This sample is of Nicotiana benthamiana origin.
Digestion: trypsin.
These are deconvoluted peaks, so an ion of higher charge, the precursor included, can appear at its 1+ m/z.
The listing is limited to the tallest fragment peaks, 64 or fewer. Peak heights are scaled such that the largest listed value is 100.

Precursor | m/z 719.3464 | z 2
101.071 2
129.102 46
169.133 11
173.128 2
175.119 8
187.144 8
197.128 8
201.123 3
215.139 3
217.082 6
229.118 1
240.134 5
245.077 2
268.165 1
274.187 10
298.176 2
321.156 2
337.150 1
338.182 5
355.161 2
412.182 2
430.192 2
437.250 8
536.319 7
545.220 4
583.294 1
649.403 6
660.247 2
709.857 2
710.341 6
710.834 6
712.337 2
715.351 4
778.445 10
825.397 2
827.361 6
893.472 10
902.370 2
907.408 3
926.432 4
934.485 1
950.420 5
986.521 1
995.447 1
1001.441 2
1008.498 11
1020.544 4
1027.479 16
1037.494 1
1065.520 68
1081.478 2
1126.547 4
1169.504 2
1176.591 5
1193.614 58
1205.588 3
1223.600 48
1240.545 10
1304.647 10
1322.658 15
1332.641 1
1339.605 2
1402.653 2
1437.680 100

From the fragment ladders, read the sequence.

A neutral mass of 1436.678 Da follows from the precursor at m/z 719.3464 with charge 2+.

y series, read from the C-terminus, beginning at water plus a proton (19.018):
y1 175.119: +156.101 = R
y2 338.182: +163.063 = Y
y3 437.250: +99.068 = V
y4 536.319: +99.069 = V
y5 649.403: +113.084 = L/I
y6 778.445: +129.042 = E
y7 893.472: +115.027 = D
y8 1008.498: +115.026 = D
y9 1065.520: +57.022 = G
y10 1193.614: +128.094 = K
y11 1322.658: +129.044 = E
Spacing between the final y ion and MH+: 115.03 = D

b series read N-terminus first; origin at a proton (1.007):
b2 245.077: +244.070 = a gap, perhaps D + E, or M(+15.99) + P
b4 430.192: +185.115 = a gap, perhaps G + K
b5 545.220: +115.028 = D
b6 660.247: +115.027 = D
b8 902.370: +242.123 = a gap, perhaps E + L/I, or K + N
b9 1001.441: +99.071 = V
Gap between the last b ion and the whole peptide (MH+, less water): 418.23 = an open gap

Matched to DEKGDDELVVYR, 1436.678 Da calc. Telling L from I takes more than these masses.

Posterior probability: 99%
Peak identities:
- 175.119: y1
- 217.082: a2
- 245.077: b2
- 321.156: y2-NH3
- 338.182: y2
- 355.161: b3-H2O
- 412.182: b4-H2O
- 430.192: b4
- 437.250: y3
- 536.319: y4
- 545.220: b5
- 649.403: y5
- 660.247: b6
- 710.341: p-H2O²⁺
- 710.834: p-NH3²⁺
- 778.445: y6
- 893.472: y7
- 902.370: b8
- 1001.441: b9
- 1008.498: y8
- 1065.520: y9
- 1176.591: y10-NH3
- 1193.614: y10
- 1304.647: y11-H2O
- 1322.658: y11
- 1437.680: p